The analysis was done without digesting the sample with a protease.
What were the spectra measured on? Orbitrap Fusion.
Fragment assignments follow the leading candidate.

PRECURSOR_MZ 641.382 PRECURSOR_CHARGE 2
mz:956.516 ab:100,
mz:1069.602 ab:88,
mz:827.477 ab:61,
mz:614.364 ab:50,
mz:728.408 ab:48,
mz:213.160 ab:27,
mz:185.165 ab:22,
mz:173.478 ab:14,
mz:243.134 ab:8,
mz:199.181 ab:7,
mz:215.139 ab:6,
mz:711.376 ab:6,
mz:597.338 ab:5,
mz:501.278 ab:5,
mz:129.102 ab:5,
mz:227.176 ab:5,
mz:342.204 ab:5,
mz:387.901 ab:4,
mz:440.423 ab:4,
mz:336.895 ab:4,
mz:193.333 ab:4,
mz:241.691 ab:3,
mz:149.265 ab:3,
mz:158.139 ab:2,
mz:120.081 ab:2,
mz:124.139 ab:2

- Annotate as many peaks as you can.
  y5 (614.364); y6 +N (728.408); y7 +V (827.477); y8 +E (956.516); y9 +I (1069.602); b2 +VL (213.160); y5-NH3 (597.338); y6-NH3 (711.376); a2 (185.165); internal LI-CO (199.181); internal IE-CO (215.139); internal LI (227.176); internal IE (243.134); internal IEV (342.204)

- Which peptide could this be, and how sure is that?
  VLIEVNPQTRI (confidence 0.99)

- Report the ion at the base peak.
  Ion: y8. m/z: 956.516. Corresponds to the last 8 residues (EVNPQTRI), charge 1+.

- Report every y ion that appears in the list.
  y5, y6, y7, y8 and y9.